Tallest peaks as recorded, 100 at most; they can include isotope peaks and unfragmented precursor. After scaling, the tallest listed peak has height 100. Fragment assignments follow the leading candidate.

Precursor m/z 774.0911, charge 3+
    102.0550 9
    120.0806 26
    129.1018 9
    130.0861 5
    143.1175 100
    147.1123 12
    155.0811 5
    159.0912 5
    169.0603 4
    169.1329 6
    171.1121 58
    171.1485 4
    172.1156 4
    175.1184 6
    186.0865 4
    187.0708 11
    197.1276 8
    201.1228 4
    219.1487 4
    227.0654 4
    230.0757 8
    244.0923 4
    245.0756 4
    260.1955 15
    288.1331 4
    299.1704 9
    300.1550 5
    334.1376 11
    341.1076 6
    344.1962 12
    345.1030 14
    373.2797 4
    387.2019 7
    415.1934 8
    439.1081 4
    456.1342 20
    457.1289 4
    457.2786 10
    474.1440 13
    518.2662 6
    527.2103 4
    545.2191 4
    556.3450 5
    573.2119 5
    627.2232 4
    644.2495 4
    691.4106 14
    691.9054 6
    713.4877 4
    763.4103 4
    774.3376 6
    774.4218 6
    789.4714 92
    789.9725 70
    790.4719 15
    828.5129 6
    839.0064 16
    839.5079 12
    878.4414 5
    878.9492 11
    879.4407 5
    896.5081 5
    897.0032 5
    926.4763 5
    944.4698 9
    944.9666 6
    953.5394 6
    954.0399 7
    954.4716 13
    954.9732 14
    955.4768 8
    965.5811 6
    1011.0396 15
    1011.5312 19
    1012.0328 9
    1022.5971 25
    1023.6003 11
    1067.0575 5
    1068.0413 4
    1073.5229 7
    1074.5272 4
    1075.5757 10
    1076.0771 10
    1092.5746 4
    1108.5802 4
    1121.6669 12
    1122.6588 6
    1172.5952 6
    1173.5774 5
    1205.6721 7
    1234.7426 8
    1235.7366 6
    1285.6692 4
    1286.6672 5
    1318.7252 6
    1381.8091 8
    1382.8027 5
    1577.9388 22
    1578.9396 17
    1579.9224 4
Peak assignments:
ion	m/z
a2	143.1175
y15²⁺	789.4714
y15²⁺ isotope	789.9725
b2	171.1121
imm(F)	120.0806
y10	1022.5971
y15	1577.9388
y15 isotope	1578.9396
y16²⁺	839.0064
y2	260.1955
y15²⁺ 2nd isotope	790.4719
int DND	345.1030
y13²⁺	691.4106
int EDND	474.1440
y16²⁺ isotope	839.5079
y1	147.1123
int PVF	344.1962
y11	1121.6669
y10 isotope	1023.6003
int PVFL	457.2786
y20²⁺	1075.5757
y20²⁺ isotope	1076.0771
y1-H2O	129.1018
imm(E)	102.0550
y12	1234.7426
int VP	197.1276
y13	1381.8091
int DN	230.0757
y18²⁺ isotope	954.0399
y18²⁺	953.5394
int VP-CO	169.1329
y9	965.5811
y8	828.5129
y12 isotope	1235.7366
int PVFLV	556.3450
y20-NH3²⁺	1067.0575
y1-NH3	130.0861
y17²⁺	896.5081
b3	300.1550
y17²⁺ isotope	897.0032
y13 isotope	1382.8027
b6	644.2495
b6-NH3	627.2232
int ED-H2O	227.0654
y3	373.2797
int ED	245.0756
y7	713.4877
b2 isotope	172.1156
Plausible peptides:
  AVEDNDVPVFLVGHDLGGLIIK - 0.99
Modifications: none; Formula: C106H170N26O32; Error: +1.7 ppm; Explained intensity: 68%; Backbone bonds with an ion: 16 of 21; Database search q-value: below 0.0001; From protein: NB-ARC domain-containing protein (Mp_4g08290, A0AAF6B7P7); Residues: 144-165; Organism: Marchantia polymorpha; Neutral mass: 2319.251 Da; Residues whose order the peaks leave open: A1-V2, P8-V9, L16-L19

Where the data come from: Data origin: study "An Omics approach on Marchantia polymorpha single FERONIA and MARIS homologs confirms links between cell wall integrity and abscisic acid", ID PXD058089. Species sampled: Marchantia polymorpha. The proteins were cleaved with trypsin. Instrument: Q Exactive Plus (fragmentation by HCD).